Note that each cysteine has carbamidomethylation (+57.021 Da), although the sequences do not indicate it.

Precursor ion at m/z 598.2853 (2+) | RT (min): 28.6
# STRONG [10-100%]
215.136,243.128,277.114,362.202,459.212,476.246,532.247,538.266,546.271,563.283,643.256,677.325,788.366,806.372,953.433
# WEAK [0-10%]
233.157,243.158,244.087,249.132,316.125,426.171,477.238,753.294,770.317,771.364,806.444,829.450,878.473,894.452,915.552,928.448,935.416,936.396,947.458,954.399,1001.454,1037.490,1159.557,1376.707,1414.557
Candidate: ELFENSNNTK
Conf.: 99%
Alternative assignments: none in contention
Mods: none; Molecular formula: C50H78N14O20; Calculated monoisotopic mass: 1194.5517 Da; Error: +3.6 ppm; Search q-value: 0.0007; Observed mass: 1194.556 Da; Stretches of unproven order: E1-L2, N8-K10
Annotation: [(215.14, "a2"), (316.13, "internal-NSN"), (362.20, "y3"), (459.21, "y4-NH3"), (476.25, "y4"), (563.28, "y5"), (677.33, "y6"), (788.37, "y7-H2O"), (806.37, "y7"), (935.42, "y8-H2O"), (936.40, "y8-NH3"), (953.43, "y8")]

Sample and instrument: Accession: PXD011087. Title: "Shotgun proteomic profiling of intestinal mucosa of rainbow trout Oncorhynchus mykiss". Sample species: Oncorhynchus mykiss. Conditions of this sample: material: posterior intestinal mucosa; treatment: Yersinia ruckeri biotype 2 (A7959-11) bath exposure; time: 3 days post exposure; extract: FASP tryptic digest. Protease for the digest: trypsin. Instrument for these spectra: TripleTOF 5600.